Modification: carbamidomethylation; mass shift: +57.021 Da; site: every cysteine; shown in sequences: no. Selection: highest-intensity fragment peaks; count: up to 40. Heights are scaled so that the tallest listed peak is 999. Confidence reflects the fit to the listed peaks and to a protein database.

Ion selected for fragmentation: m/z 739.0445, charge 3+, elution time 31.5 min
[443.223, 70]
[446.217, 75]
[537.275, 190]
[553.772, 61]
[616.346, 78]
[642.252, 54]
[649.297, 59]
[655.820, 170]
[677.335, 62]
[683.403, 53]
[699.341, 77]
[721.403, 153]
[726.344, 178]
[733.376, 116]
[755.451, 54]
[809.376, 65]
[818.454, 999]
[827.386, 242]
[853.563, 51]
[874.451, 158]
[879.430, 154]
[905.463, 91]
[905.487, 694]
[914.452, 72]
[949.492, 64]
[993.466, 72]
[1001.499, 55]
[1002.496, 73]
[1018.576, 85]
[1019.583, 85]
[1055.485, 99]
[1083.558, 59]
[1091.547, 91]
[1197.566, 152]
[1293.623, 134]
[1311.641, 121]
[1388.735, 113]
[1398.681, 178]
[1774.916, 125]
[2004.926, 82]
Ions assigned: y4 (537.28) | y6 +AL (721.40) | y7 +P (818.45) | y8 +S (905.49) | y9 +L (1018.58) | y12 +PCL (1388.74) | b4 (443.22) | b7 +PGE (726.34) | b8 +T (827.39) | b11 +PCL (1197.57) | b12 2+ +L (655.82) | b13 2+ +S (699.34) | b8-H2O (809.38) | b12-NH3 (1293.62) | prec-NH3 3+ (733.38) | int PGETPC (642.25) | y9 13C (1019.58)
Leading candidate: KENAPGETPCLLSPALFQSR, 90%
Source protein: Protein-associating with the carboxyl-terminal domain of ezrin (Scyl3, Q9DBQ7)
Protein's organism: Mus musculus
Measured neutral mass: 2214.112 Da
Order not shown by the fragments: K1-A4, P5-E7, P9-L11, A15-L16, F17-R20

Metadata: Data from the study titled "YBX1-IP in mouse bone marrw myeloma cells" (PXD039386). The sample was taken from Mus musculus. Cell lysis, YBX1 immunoprecipitation, SDS-PAGE, in-gel reduction (DTT), alkylation (iodoacetamide) and trypsin digestion, peptide extraction with acetonitrile/formic acid; LC-MS/MS on Q Exactive HF. Experimental condition: material: bone marrow myeloma cells; treatment: immunoprecipitation with anti-YBX1 antibody; extract: YBX1 immunoprecipitate, in-gel trypsin digest. The digesting enzyme was trypsin. MS2 spectra: CID, acquired on Q Exactive HF.